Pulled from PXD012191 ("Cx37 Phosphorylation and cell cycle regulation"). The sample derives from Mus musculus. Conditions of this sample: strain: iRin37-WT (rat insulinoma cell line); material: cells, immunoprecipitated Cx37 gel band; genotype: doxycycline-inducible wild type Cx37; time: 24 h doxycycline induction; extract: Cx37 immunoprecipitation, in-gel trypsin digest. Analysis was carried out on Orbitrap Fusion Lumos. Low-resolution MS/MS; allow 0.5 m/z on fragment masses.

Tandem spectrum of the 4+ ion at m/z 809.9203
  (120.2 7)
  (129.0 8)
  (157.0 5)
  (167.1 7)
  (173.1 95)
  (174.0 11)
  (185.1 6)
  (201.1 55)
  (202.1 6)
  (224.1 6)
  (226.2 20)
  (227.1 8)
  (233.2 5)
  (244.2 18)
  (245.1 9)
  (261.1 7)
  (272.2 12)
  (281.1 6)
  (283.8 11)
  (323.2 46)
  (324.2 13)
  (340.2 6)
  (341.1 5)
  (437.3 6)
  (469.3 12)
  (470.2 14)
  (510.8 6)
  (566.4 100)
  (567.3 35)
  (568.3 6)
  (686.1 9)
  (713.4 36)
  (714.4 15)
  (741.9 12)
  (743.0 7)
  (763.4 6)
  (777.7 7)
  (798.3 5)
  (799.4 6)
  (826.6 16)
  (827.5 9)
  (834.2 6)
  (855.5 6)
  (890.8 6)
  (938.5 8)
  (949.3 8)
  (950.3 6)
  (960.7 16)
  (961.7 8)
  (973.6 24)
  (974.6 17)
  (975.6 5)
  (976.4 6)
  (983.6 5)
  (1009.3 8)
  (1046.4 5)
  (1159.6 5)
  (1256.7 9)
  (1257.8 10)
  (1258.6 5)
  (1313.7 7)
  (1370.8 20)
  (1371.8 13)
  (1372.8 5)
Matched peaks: none
Interpretation: not identified
Observed mass: 3235.652 Da